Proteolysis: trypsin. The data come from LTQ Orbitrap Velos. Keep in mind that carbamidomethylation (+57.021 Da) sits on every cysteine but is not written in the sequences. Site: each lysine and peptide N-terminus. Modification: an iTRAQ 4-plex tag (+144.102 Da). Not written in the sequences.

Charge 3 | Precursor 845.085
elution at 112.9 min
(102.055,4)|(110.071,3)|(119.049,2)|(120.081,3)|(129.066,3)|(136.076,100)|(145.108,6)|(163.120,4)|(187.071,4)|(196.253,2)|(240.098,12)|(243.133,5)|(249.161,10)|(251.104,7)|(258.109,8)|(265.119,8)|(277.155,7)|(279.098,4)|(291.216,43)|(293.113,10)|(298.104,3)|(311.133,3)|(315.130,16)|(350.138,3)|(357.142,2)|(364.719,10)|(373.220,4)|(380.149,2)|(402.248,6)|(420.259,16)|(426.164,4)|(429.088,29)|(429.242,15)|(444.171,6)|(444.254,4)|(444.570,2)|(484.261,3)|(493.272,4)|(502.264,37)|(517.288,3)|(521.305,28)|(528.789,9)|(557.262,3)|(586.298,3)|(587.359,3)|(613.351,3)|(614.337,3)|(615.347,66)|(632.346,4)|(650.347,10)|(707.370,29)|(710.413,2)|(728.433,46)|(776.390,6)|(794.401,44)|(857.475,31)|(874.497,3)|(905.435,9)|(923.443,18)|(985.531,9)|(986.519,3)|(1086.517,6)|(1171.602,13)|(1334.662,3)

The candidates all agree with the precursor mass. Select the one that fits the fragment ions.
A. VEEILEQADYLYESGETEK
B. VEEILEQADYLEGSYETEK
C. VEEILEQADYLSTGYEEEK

Select A (VEEILEQADYLYESGETEK). Matches (b and y ions) = 16 for A, 13 for B and 11 for C.

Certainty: 0.99
Fragment matches: [(136.076, "imm Y"), (615.347, "b4"), (728.433, "b5"), (794.401, "y6"), (291.216, "y1"), (502.264, "b3"), (857.475, "b6"), (707.370, "y5"), (521.305, "y3"), (923.443, "y7"), (315.130, "int. QAD"), (420.259, "y2"), (1171.602, "b9"), (240.098, "int. EQ-H2O"), (293.113, "int. YE"), (650.347, "y4"), (249.161, "int. YL-CO"), (905.435, "y7-H2O"), (985.531, "b7"), (258.109, "int. EQ"), (265.119, "int. YE-CO"), (251.104, "int. DY-CO"), (277.155, "int. YL"), (776.390, "y6-H2O"), (145.108, "intact tag"), (402.248, "y2-H2O"), (1086.517, "y8"), (444.171, "int. EQAD"), (243.133, "int. EI"), (279.098, "int. DY"), (102.055, "imm E"), (373.220, "b2"), (187.071, "int. AD"), (350.138, "int. ADY"), (1334.662, "b10"), (710.413, "b5-H2O")]